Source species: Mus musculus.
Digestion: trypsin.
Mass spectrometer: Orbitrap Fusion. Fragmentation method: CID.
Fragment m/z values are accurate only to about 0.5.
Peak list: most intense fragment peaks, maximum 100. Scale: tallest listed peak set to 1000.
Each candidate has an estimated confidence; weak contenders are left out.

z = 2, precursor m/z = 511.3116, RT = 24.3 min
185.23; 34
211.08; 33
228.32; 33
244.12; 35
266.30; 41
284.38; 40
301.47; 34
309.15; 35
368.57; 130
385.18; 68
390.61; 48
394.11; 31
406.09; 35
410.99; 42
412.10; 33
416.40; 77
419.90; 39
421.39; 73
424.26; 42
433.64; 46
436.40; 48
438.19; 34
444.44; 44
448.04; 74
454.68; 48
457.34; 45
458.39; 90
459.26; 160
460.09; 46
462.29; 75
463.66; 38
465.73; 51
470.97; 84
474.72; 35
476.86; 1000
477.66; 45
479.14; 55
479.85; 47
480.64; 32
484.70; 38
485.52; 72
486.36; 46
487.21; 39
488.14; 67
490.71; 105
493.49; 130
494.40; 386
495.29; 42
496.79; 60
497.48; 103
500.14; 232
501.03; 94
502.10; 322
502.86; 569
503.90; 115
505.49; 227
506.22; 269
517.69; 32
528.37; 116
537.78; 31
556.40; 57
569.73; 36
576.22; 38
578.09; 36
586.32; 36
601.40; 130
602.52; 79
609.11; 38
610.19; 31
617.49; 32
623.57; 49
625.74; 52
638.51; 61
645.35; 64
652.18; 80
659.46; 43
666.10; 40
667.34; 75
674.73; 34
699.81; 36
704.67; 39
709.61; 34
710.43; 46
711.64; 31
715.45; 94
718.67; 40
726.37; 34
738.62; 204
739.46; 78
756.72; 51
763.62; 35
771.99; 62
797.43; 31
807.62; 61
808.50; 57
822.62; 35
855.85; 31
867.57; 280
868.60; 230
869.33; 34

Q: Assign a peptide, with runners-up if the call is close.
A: R(+10)VVYPLEK(+8)
How sure: probable, 95%

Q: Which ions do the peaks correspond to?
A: y4 (494.40); precursor-H2O++ (502.10); b7 (867.57); b6 (738.62); b4 (528.37); y4 13C (495.29); y2 (284.38)

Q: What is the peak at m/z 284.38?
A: Peak at m/z 284.38, assigned y2: the last 2 residues (EK), charge 1+.

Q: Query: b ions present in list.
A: b4, b6 and b7.

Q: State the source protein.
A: H/ACA ribonucleoprotein complex subunit DKC1 (Dkc1, Q9ESX5), residues 284 to 291.